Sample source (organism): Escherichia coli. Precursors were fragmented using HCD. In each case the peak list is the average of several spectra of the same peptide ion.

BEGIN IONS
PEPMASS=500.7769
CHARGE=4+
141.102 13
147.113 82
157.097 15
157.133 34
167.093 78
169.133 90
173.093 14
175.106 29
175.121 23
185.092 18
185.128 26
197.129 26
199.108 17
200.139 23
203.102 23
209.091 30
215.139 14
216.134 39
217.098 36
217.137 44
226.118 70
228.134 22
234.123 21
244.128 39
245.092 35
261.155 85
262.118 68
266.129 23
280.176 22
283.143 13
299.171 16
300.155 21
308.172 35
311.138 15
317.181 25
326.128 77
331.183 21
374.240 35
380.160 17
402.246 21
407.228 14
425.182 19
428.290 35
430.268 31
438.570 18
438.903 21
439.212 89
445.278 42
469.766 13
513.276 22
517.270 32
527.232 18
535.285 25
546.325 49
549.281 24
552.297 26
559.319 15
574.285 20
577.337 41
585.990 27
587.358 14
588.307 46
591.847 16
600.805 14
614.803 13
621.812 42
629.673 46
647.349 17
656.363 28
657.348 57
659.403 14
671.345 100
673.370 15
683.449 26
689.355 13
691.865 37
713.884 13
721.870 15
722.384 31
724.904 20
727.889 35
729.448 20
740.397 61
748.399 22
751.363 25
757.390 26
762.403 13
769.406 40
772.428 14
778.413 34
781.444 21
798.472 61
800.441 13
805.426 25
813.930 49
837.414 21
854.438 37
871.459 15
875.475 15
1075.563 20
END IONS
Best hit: LMH[Carbamidomethyl]IHENRPGVLTALNK
Probability correct: 50%
Other candidates: LM[Carbamidomethyl]HIHENRPGVLTALNK (prob. 40%); [Carbamidomethyl]-LMHIHENRPGVLTALNK (prob. 5%)
Organism: Escherichia coli
Explained peaks under the best match: 671.345 = b11(2+); 439.212 = b3; 261.155 = y2; 147.113 = y1; 798.472 = y8-NH3; 546.325 = y5; 813.930 = b14(2+); 629.673 = y16(3+); 217.137 = a2; 621.812 = b10(2+); 445.278 = y4; 769.406 = b13-H2O(2+); 244.128 = y2-NH3; 374.240 = y3; 727.889 = b12(2+); 778.413 = b13(2+); 585.990 = y15(3+); 552.297 = b4; 781.444 = y14(2+); 724.904 = y13(2+); 299.171 = int. ALN; 591.847 = y11(2+); 659.403 = y6; 689.355 = b5